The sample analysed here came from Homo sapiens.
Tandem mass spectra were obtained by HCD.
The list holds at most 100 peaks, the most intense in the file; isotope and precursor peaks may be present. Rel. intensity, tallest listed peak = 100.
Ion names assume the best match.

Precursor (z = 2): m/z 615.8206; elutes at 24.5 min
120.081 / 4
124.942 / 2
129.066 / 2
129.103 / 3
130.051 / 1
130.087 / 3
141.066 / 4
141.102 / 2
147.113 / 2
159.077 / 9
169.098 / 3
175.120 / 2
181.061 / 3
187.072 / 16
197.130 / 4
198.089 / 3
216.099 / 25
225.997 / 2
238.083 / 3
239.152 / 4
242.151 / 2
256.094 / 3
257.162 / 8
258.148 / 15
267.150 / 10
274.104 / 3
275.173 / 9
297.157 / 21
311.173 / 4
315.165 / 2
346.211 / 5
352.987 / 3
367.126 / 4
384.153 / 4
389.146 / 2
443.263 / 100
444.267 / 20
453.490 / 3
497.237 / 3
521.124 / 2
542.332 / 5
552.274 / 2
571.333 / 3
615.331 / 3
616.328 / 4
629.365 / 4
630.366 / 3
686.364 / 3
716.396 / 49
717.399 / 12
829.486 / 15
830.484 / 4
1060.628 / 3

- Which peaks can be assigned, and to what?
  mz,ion
147.113,y1
275.173,y2
346.211,y3
443.263,y4
542.332,y5
629.365,y6
716.396,y7
829.486,y8
187.072,b2
274.104,b3
129.103,y1-H2O
130.087,y1-NH3
257.162,y2-H2O
258.148,y2-NH3
256.094,b3-H2O
384.153,b4-H2O
497.237,b5-H2O
159.077,a2
141.102,int. PA-CO
169.098,int. PA
197.130,int. VP
198.089,int. SQ-H2O
216.099,int. SQ
242.151,int. QL
297.157,int. PAQ
444.267,y4 isotope
630.366,y6 isotope
717.399,y7 isotope
830.484,y8 isotope

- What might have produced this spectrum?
  GESQLSSVPAQK [0.99]

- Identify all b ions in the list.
  b2 and b3.

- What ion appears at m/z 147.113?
  m/z 147.113 corresponds to y1, i.e. the last residue (K), charge 1+.

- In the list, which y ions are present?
  y1, y2, y3, y4, y5, y6, y7 and y8.